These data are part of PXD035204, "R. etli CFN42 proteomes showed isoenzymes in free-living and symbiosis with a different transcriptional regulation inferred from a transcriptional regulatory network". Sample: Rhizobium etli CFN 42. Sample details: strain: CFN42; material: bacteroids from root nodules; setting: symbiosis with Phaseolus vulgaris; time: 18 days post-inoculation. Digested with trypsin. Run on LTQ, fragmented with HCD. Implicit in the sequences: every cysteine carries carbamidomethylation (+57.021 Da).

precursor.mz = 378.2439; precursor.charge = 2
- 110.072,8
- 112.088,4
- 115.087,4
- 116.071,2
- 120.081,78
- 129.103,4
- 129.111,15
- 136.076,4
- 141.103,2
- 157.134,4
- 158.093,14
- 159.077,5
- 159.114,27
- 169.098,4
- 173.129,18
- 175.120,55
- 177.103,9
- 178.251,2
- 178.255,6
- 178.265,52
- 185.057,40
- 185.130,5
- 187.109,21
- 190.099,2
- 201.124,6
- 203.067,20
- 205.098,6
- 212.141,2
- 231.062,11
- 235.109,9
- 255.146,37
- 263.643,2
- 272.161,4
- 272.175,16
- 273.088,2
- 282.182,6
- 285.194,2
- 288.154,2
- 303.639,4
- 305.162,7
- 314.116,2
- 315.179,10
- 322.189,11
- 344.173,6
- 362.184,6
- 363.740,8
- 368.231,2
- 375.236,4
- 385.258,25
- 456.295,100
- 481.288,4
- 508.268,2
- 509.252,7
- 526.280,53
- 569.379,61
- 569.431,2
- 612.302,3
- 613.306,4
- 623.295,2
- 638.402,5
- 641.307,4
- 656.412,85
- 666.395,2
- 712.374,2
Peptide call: VSIALPR
Confidence: near certain, 99%
Modifications: none; Molecular formula: C34H62N10O9; Calculated monoisotopic mass: 754.4701 Da; Precursor mass error: +4.1 ppm; Backbone bonds with an ion: 6 of 6; Organism: Rhizobium etli; Measured neutral mass: 754.473 Da; Residues whose order the peaks leave open: none
Peak annotations: 112.088 = R-17 immonium, 157.134 = int. IA-28, 158.093 = y1-17, 159.114 = a2, 169.098 = b2-18, 173.129 = int. SI-28, 175.120 = y1, 185.130 = int. IA, 187.109 = b2, 201.124 = int. SI, 255.146 = y2-17, 272.161 = int. SIA, 272.175 = y2, 282.182 = b3-18, 285.194 = y5^2, 368.231 = y3-17, 385.258 = y3, 456.295 = y4, 569.379 = y5, 638.402 = y6-18, 656.412 = y6